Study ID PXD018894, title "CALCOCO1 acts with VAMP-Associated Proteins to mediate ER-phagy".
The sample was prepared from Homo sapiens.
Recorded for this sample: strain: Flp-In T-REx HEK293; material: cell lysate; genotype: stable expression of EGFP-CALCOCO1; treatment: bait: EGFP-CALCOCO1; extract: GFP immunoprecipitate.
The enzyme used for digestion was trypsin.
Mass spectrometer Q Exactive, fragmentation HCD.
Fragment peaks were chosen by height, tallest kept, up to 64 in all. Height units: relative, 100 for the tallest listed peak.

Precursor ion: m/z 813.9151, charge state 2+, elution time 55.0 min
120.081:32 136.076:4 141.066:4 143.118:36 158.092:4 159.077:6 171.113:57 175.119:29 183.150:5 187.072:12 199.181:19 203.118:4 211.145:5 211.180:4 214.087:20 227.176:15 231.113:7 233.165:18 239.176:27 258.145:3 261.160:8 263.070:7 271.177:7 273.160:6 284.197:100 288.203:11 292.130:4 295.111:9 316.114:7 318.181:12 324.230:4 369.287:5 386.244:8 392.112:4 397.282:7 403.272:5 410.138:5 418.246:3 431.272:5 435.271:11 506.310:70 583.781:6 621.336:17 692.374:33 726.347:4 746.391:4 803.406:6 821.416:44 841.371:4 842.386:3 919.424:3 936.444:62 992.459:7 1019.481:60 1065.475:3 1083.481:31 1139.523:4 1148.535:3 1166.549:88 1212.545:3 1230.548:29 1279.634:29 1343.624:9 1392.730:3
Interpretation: GLLLFM(+15.99)DEADAFLR (confidence 0.99)
Modified residues: oxidation on M6 | Molecular formula: C74H115N17O22S | Mass error: +2.0 ppm | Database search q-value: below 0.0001 | Taxon: Homo sapiens | Observed mass: 1625.816 Da | Residues whose order the peaks leave open: G1-L2
Peak identities:
m/z 284.20: b3
m/z 1166.55: y10-CH4SO
m/z 506.31: y4
m/z 936.44: y8
m/z 1019.48: y9-CH4SO
m/z 171.11: b2
m/z 821.42: y7
m/z 143.12: a2
m/z 692.37: y6
m/z 120.08: imm(F)
m/z 1083.48: y9
m/z 175.12: y1
m/z 1230.55: y10
m/z 1279.63: y11-CH4SO
m/z 199.18: LL-CO internal
m/z 233.17: LF-CO internal
m/z 621.34: y5
m/z 227.18: LL internal
m/z 187.07: AD internal
m/z 435.27: y3
m/z 288.20: y2
m/z 295.11: FM(+15.99) internal
m/z 1343.62: y11
m/z 261.16: LF internal
m/z 316.11: DEA internal
m/z 397.28: b4
m/z 263.07: M(+15.99)D internal
m/z 271.18: y2-NH3
m/z 159.08: AD-CO internal
m/z 803.41: y7-H2O
m/z 410.14: FM(+15.99)D internal
m/z 369.29: a4
m/z 158.09: y1-NH3
m/z 392.11: M(+15.99)DE internal
m/z 1065.48: y9-H2O
m/z 418.25: y3-NH3
m/z 919.42: y8-NH3
m/z 1212.55: y10-H2O